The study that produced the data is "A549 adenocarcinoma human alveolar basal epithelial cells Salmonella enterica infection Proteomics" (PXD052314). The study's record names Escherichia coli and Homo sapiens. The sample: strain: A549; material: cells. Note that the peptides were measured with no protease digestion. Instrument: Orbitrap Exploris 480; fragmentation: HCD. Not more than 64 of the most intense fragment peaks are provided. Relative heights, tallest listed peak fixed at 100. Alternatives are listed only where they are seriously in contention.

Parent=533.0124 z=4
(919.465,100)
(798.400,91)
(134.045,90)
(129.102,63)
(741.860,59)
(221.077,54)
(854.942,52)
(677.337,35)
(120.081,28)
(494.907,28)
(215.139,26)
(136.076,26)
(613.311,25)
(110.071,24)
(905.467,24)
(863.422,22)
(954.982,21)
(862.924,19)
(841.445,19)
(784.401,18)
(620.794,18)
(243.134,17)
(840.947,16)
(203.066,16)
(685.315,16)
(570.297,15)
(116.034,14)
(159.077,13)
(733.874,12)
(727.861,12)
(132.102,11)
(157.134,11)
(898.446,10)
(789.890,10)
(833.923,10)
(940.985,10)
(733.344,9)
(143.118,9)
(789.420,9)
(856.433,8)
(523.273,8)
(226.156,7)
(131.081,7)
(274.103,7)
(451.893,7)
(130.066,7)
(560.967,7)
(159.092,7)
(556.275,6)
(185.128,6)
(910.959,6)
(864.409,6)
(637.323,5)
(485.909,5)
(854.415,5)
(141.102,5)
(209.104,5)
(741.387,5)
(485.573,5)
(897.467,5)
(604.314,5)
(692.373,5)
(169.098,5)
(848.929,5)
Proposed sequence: IENHEGVRRFDEILEASD
ID confidence: very likely
Modifications: none; Theoretical neutral mass: 2128.0185 Da; Explained intensity: 62%; Bonds covered: 8 of 17; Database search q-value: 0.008; Protein's organism: Homo sapiens; Stretches of unproven order: I1-E2, N3-D11
Fragment assignments:
(919.465,100) <b(15)^2>
(798.400,91) <b(13)^2>
(134.045,90) <y(1)>
(129.102,63) <n/a>
(741.860,59) <b(12)^2>
(221.077,54) <y(2)>
(854.942,52) <b(14)^2>
(677.337,35) <b(11)^2>
(120.081,28) <imm(F)>
(494.907,28) <b(12)^3>
(215.139,26) <a(2)>
(136.076,26) <n/a>
(613.311,25) <b(15)^3>
(110.071,24) <imm(H)>
(905.467,24) <n/a>
(863.422,22) <n/a>
(954.982,21) <b(16)^2>
(862.924,19) <n/a>
(841.445,19) <n/a>
(784.401,18) <n/a>
(620.794,18) <n/a>
(243.134,17) <b(2)>
(840.947,16) <n/a>
(203.066,16) <y(2)-18>
(685.315,16) <n/a>
(570.297,15) <b(14)^3>
(116.034,14) <y(1)-18>
(159.077,13) <internal AS>
(733.874,12) <n/a>
(727.861,12) <n/a>
(132.102,11) <n/a>
(157.134,11) <n/a>
(898.446,10) <n/a>
(789.890,10) <b(13)-17^2>
(833.923,10) <n/a>
(940.985,10) <n/a>
(733.344,9) <b(12)-17^2>
(143.118,9) <n/a>
(789.420,9) <n/a>
(856.433,8) <n/a>
(523.273,8) <n/a>
(226.156,7) <n/a>
(131.081,7) <internal AS-28>
(274.103,7) <y(3)-18>
(451.893,7) <b(11)^3>
(130.066,7) <n/a>
(560.967,7) <n/a>
(159.092,7) <n/a>
(556.275,6) <n/a>
(185.128,6) <n/a>
(910.959,6) <b(15)-17^2>
(864.409,6) <n/a>
(637.323,5) <n/a>
(485.909,5) <n/a>
(854.415,5) <n/a>
(141.102,5) <n/a>
(209.104,5) <n/a>
(741.387,5) <n/a>
(485.573,5) <n/a>
(897.467,5) <n/a>
(604.314,5) <n/a>
(692.373,5) <n/a>
(169.098,5) <n/a>
(848.929,5) <n/a>